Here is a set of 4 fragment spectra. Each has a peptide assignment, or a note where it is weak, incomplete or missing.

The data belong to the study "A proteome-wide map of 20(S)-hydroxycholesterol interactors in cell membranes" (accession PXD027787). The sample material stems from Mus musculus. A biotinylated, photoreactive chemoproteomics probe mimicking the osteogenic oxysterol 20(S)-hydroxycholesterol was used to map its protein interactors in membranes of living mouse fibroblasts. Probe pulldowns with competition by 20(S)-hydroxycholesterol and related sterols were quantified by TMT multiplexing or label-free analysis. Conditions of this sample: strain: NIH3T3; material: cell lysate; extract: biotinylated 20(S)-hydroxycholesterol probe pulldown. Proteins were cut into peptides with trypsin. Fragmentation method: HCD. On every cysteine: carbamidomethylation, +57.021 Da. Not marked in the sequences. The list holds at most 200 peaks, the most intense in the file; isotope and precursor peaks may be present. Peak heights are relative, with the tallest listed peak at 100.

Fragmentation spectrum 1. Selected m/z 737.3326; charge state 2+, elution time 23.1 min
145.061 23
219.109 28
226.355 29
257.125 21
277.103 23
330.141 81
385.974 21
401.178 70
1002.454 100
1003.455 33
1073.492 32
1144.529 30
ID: [+43.0058]-TGQAAGFSYTDANK
Est. probability: 0.40
Runners-up: -
Interpreted peaks: 1002.454 is y9 | 330.141 is b3 | 401.178 is b4 | 1003.455 is y9 iso1 | 1073.492 is y10 | 1144.529 is y11 | 145.061 is b1 | 257.125 is internal GQA

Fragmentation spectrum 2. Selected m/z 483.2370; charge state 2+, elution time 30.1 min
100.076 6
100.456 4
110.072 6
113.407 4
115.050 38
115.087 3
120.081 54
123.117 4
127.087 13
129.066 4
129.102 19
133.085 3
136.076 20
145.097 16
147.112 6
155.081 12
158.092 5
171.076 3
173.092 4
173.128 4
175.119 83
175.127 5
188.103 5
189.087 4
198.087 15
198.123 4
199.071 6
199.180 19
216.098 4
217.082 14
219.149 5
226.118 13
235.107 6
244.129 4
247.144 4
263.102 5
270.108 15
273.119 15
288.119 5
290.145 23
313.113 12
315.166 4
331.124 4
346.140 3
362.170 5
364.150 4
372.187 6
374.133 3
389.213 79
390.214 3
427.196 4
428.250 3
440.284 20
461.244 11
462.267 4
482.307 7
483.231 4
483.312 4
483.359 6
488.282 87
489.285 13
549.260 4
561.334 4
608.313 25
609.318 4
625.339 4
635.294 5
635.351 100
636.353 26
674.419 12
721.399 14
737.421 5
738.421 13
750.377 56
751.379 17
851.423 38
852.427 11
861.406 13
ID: [+43.0058]-ATDFVVDR
Est. probability: 0.90
Runners-up: -
Modified residues: carbamylation on the N-terminus
Calculated mass: 964.4614 Da
Mass error: -2.0 ppm
Cleavages seen: 7 of 7
Interpreted peaks: 635.351 is y5 | 488.282 is y4 | 175.119 is y1 | 389.213 is y3 | 750.377 is y6 | 120.081 is imm F | 115.050 is b1 | 851.423 is y7 | 636.353 is y5 iso1 | 290.145 is y2 | 751.379 is y6 iso1 | 198.087 is b2-H2O | 273.119 is y2-NH3 | 217.082 is internal TD | 489.285 is y4 iso1 | 313.113 is b3-H2O | 852.427 is y7 iso1 | 199.071 is internal TD-H2O | 235.107 is internal DF-CO | 372.187 is y3-NH3 | 158.092 is y1-NH3 | 188.103 is a2 | 362.170 is internal DFV | 263.102 is internal DF | 219.149 is internal FV-CO | 216.098 is b2 | 364.150 is internal TDF | 331.124 is b3 | 189.087 is internal TD-CO | 247.144 is internal FV | 346.140 is internal TDF-H2O | 390.214 is y3 iso1

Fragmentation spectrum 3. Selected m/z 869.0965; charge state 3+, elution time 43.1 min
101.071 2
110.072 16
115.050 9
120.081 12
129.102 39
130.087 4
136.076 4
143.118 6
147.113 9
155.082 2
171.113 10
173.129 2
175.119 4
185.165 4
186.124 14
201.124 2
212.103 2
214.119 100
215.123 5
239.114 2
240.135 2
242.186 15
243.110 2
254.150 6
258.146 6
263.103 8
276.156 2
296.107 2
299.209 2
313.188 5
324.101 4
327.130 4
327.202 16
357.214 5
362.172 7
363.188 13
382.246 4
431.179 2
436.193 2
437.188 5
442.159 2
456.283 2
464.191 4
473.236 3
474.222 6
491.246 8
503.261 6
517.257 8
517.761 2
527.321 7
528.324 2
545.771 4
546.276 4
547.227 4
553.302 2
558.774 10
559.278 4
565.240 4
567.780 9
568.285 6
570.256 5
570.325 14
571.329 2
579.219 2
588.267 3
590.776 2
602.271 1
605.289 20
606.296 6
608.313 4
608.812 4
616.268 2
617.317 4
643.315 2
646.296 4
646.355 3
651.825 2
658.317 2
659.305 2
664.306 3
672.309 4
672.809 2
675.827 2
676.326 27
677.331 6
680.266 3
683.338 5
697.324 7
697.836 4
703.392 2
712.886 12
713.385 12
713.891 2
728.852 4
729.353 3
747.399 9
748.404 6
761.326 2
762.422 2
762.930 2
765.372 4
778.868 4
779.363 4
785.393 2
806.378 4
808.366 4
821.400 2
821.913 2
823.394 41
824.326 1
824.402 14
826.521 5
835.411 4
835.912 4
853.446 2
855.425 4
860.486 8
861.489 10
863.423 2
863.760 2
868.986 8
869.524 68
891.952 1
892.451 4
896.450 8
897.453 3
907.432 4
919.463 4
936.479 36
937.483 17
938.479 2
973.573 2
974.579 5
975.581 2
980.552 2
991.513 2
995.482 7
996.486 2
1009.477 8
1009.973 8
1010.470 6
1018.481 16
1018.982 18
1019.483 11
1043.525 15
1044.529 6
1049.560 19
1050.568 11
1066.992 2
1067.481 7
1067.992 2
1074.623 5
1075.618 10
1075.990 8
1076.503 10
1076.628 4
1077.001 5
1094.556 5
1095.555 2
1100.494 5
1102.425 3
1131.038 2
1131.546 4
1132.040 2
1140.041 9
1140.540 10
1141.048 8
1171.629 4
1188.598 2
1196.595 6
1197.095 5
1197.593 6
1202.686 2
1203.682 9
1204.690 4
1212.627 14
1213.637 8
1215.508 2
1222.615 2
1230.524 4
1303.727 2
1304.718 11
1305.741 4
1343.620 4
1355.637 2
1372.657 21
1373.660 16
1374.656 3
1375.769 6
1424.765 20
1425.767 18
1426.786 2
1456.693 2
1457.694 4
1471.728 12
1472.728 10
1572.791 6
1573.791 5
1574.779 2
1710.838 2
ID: [+43.0058]-AVLKDPNDHTVCYLLFANQSEK
Est. probability: 0.80
Runners-up: -
Interpreted peaks: 214.119 is b2 | 823.394 is y7 | 129.102 is y1-H2O | 936.479 is y8 | 676.326 is y6 | 1372.657 is y11 | 605.289 is y5 | 1049.560 is y9 | 1018.982 is y17^2+ iso1 | 937.483 is y8 iso1 | 110.072 is imm H | 1373.660 is y11 iso1 | 1018.481 is y17^2+ | 327.202 is b3 | 242.186 is internal LK | 570.325 is b5 | 186.124 is a2 | 1212.627 is y10 | 824.402 is y7 iso1 | 363.188 is y3 | 1471.728 is y12 | 120.081 is imm F | 1019.483 is y17^2+ iso2 | 1050.568 is y9 iso1 | 1140.540 is y19^2+ iso1 | 558.774 is b10-H2O^2+ | 1472.728 is y12 iso1 | 567.780 is b10^2+ | 147.113 is y1 | 115.050 is b1 | 1140.041 is y19^2+ | 1141.048 is y19^2+ iso2 | 1075.990 is y18^2+ | 1009.477 is y17-H2O^2+ | 1213.637 is y10 iso1 | 491.246 is y4 | 896.450 is b8 | 517.257 is b9^2+ | 1009.973 is y17-H2O^2+ iso1 | 1067.481 is y18-NH3^2+ | 697.324 is b12^2+ | 677.331 is y6 iso1 | 1010.470 is y17-H2O^2+ iso2 | 1196.595 is y20^2+ | 568.285 is b10^2+ iso1 | 606.296 is y5 iso1 | 1197.593 is y20^2+ iso2 | 474.222 is y4-NH3 | 258.146 is y2-H2O | 1197.095 is y20^2+ iso1 | 215.123 is b2 iso1 | 357.214 is internal LKD | 437.188 is internal CYL | 608.313 is b11-H2O^2+ | 617.317 is b11^2+ | 778.868 is b13^2+ | 779.363 is b13^2+ iso1 | 1131.546 is y19-H2O^2+ iso1 | 565.240 is internal PNDHT | 835.411 is b14^2+ | 130.087 is y1-NH3 | 855.425 is y14^2+ | 559.278 is b10-H2O^2+ iso1 | 835.912 is b14^2+ iso1 | 464.191 is internal PNDH | 608.812 is b11-H2O^2+ iso1 | 324.101 is internal CY | 136.076 is imm Y | 327.130 is internal DPN | 664.306 is internal PNDHTV | 897.453 is b8 iso1 | 588.267 is y5-NH3 | 1374.656 is y11 iso2 | 473.236 is y4-H2O | 299.209 is a3 | 517.761 is b9^2+ iso1 | 276.156 is y2 | 1066.992 is y18-H2O^2+ | 863.760 is prec-NH3^3+ iso1 | 1131.038 is y19-H2O^2+ | 659.305 is y6-NH3 | 1132.040 is y19-H2O^2+ iso2 | 571.329 is b5 iso1 | 1355.637 is y11-NH3 | 938.479 is y8 iso2 | 201.124 is internal TV | 173.129 is internal TV-CO | 863.423 is prec-NH3^3+ | 212.103 is internal PN | 243.110 is internal NQ | 442.159 is internal DPND | 296.107 is internal CY-CO | 239.114 is internal HT | 553.302 is b5-NH3 | 456.283 is internal VLKD | 101.071 is imm Q | 1067.992 is y18-NH3^2+ iso1 | 658.317 is y6-H2O | 891.952 is b15^2+

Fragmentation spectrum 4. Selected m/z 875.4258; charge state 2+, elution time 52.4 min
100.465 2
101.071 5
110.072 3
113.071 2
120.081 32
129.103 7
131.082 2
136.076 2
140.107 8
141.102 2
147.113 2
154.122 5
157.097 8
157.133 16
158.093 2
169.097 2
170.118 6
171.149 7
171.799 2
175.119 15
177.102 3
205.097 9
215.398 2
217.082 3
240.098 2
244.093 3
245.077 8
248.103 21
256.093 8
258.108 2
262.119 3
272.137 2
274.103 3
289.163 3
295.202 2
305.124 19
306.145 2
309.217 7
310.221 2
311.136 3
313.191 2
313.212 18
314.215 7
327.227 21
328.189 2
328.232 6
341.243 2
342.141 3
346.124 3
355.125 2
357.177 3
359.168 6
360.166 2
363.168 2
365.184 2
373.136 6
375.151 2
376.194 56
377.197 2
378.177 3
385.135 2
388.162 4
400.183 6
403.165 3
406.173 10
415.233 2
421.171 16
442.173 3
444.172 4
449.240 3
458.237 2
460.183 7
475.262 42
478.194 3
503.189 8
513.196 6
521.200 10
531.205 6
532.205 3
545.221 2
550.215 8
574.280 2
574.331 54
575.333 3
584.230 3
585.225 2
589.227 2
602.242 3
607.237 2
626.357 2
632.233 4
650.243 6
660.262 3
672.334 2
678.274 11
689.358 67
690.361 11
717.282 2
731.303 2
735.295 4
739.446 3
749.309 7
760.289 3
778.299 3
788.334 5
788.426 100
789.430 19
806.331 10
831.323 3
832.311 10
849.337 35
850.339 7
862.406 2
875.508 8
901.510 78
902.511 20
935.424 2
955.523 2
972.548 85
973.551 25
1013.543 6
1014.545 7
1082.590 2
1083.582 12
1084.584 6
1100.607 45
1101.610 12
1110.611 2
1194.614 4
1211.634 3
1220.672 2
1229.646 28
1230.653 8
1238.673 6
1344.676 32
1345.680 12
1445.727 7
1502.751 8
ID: [+43.0058]-GFGTDEQAIVDVVSNR
Est. probability: 0.85
Runners-up: -
Modified residues: carbamylation on the N-terminus
Calculated mass: 1748.8329 Da
Mass error: +2.3 ppm
Cleavages seen: 14 of 15
Interpreted peaks: 788.426 is y7 | 972.548 is y9 | 901.510 is y8 | 689.358 is y6 | 376.194 is y3 | 574.331 is y5 | 1100.607 is y10 | 475.262 is y4 | 849.337 is b8 | 120.081 is imm F | 1344.676 is y12 | 1229.646 is y11 | 973.551 is y9 iso1 | 248.103 is b2 | 902.511 is y8 iso1 | 305.124 is b3 | 789.430 is y7 iso1 | 421.171 is internal FGTD | 175.119 is y1 | 1101.610 is y10 iso1 | 1083.582 is y10-NH3 | 1345.680 is y12 iso1 | 690.361 is y6 iso1 | 832.311 is b8-NH3 | 406.173 is b4 | 521.200 is b5 | 205.097 is internal FG | 1502.751 is y14 | 245.077 is internal DE | 256.093 is internal GTD-H2O | 1230.653 is y11 iso1 | 503.189 is b5-H2O | 1445.727 is y13 | 850.339 is b8 iso1 | 650.243 is b6 | 359.168 is y3-NH3 | 1084.584 is y10-NH3 iso1 | 373.136 is internal DEQ | 101.071 is imm Q | 632.233 is b6-H2O | 388.162 is b4-H2O | 444.172 is internal DEQA | 1211.634 is y11-H2O | 575.333 is y5 iso1 | 289.163 is y2 | 346.124 is internal TDE | 177.102 is internal FG-CO | 760.289 is b7-H2O | 274.103 is internal GTD | 378.177 is a4 | 217.082 is internal TD | 831.323 is b8-H2O | 778.299 is b7 | 306.145 is internal FGT | 328.189 is internal IVD | 158.093 is y1-NH3 | 355.125 is internal DEQ-H2O | 458.237 is y4-NH3 | 955.523 is y9-NH3 | 1082.590 is y10-H2O | 672.334 is y6-NH3 | 272.137 is y2-NH3 | 240.098 is internal EQ-H2O | 258.108 is internal EQ | 377.197 is y3 iso1